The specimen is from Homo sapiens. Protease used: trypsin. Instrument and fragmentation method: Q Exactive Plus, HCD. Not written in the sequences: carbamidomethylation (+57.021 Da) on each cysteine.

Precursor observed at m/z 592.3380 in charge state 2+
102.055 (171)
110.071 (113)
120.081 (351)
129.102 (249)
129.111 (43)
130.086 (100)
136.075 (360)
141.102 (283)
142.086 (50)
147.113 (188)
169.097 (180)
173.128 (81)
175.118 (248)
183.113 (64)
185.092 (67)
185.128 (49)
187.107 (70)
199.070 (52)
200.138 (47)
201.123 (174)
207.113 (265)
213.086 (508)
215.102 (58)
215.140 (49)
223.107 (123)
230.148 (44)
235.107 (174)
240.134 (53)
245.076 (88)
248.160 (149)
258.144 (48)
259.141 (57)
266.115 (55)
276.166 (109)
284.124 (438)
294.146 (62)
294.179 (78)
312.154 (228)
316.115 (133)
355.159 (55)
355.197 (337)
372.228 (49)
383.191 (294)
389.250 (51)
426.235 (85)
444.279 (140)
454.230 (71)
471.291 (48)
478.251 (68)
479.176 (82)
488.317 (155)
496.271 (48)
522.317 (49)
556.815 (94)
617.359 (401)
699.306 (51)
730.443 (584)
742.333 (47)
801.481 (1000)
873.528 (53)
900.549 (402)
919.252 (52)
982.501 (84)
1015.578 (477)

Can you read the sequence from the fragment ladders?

The precursor sits at m/z 592.3380 with charge 2+, so the neutral mass is 1182.661 Da.

y ions in order from the C-terminus, measured from water plus a proton (19.018):
y1 175.118: +156.100 = R
y2 276.166: +101.048 = T
y3 389.250: +113.084 = L/I
y4 488.317: +99.067 = V
y5 617.359: +129.042 = E
y6 730.443: +113.084 = L/I
y7 801.481: +71.038 = A
y8 900.549: +99.068 = V
y9 1015.578: +115.029 = D
Final y -> MH+: 168.09 = a gap that could be A + P

b series (read from the N-terminus; start 1.007, a proton):
b2 169.097: +168.090 = a gap that could be A + P
b3 284.124: +115.027 = D
b4 383.191: +99.067 = V
b5 454.230: +71.039 = A

Result: [168.090]DVALEVLTR, incomplete where a mass is shown. Leu and Ile weigh the same, so both are written L.

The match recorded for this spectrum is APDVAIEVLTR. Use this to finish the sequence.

- AP: calculated 168.090, observed 168.090
Calculated mass 1182.661 Da; observed 1182.661 Da.

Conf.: 0.99
Explained peaks:
E immonium	102.055
a2	141.102
b2	169.097
y1	175.118
internal PD-28	185.092
internal AI	185.128
internal DV-28	187.107
internal PD	213.086
internal DV	215.102
internal LT	215.140
y2-17	259.141
b3-18	266.115
y2	276.166
b3	284.124
internal PDV	312.154
a4	355.197
b4	383.191
y3	389.250
a5	426.235
b5	454.230
y4-17	471.291
y4	488.317
internal PDVAI	496.271
y10^2	556.815
y5	617.359
y6	730.443
y7	801.481
y8	900.549
y9	1015.578